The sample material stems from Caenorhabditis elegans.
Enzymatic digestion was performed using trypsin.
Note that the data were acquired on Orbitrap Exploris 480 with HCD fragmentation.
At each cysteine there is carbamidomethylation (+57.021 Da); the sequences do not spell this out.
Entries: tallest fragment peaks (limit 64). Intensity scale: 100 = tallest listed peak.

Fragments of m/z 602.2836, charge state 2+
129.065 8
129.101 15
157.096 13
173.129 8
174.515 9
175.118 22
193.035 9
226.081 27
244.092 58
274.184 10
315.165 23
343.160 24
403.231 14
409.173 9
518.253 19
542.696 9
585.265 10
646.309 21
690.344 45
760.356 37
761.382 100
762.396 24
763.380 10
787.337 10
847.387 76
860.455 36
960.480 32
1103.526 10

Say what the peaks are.
175.118: y1 | 274.184: y2 | 403.231: y3 | 518.253: y4 | 646.309: y5 | 760.356: y6 | 847.387: y7 | 960.480: y8 | 244.092: b2 | 226.081: b2-18 | 315.165: internal NLS

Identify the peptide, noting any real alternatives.
ENLSNQDEVR
Certainty: 99%

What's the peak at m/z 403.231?
m/z 403.231 = y3; the last 3 residues (EVR), charge 1+.